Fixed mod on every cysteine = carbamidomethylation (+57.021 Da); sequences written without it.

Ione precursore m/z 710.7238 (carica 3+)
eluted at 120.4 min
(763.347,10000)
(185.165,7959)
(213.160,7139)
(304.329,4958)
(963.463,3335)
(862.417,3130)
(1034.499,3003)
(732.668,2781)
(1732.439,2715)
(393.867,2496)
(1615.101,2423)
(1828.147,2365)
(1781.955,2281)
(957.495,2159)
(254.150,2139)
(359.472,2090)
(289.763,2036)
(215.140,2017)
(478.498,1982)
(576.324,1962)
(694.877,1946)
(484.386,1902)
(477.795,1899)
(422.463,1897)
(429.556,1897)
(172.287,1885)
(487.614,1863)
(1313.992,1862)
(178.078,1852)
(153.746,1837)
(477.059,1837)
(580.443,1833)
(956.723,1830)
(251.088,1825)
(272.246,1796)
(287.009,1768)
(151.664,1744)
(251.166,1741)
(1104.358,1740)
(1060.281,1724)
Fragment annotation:
763.35  y7
862.42  y8 +V
963.46  y9 +T
1034.50  y10 +A
213.16  b2 +LV
185.17  a2
Leading candidate: LVLEQVVTTIATVADTAEEK 90%
Modifications: none; Elemental formula: C93H160N22O34; Calculated monoisotopic mass: 2129.1467 Da; Intensity explained: 33%; Bonds covered: 5 of 19; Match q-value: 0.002; Measured neutral mass: 2129.150 Da

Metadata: Digestion of the proteins employed trypsin. Data were collected on Q Exactive.